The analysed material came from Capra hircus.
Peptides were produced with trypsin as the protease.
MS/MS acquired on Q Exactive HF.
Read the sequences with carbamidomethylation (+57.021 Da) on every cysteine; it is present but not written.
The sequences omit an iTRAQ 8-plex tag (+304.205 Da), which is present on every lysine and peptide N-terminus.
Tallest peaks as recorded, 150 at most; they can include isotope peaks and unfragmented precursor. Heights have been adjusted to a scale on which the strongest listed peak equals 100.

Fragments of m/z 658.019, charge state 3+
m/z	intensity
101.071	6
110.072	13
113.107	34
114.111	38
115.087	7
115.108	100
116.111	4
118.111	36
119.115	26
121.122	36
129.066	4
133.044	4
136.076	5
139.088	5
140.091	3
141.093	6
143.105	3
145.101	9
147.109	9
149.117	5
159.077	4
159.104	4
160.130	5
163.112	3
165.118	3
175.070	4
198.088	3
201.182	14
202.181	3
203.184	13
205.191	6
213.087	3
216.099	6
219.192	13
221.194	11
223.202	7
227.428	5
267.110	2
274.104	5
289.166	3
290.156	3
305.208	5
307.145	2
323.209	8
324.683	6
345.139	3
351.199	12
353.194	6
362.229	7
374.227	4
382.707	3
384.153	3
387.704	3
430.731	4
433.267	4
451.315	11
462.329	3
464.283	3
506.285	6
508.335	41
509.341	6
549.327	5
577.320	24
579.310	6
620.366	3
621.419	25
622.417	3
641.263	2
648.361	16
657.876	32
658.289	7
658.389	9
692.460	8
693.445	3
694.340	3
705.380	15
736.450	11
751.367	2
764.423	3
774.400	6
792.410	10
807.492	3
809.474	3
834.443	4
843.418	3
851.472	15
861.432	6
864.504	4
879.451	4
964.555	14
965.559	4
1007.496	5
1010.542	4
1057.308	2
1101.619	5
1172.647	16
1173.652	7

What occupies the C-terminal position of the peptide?
Lysine, written K.

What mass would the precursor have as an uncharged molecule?
By the relation M = (m/z − 1.00728) × 3, M is 1971.035 Da.

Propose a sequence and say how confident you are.
1. GSGAAGSSQTGDALGK [secure]

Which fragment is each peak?
mz,ion
101.071,imm. Q
113.107,reporter
114.111,reporter
115.108,reporter
116.111,reporter
118.111,reporter
119.115,reporter
121.122,reporter
305.208,tag ion
345.139,int(TGDA)
362.229,b1+
451.315,y1+
506.285,b3+
508.335,y2+
509.341,y2+ iso1
549.327,a4+
577.320,b4+
620.366,a5+
621.419,y3+
622.417,y3+ iso1
648.361,b5+
692.460,y4+
705.380,b6+
774.400,b7-H2O+
792.410,b7+
807.492,y5+
861.432,b8-H2O+
864.504,y6+
879.451,b8+
1007.496,b9+

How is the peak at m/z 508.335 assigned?
The peak at m/z 508.335 belongs to y2+, i.e. the last 2 residues (GK), charge 1+.

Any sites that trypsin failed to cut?
The peptide contains none.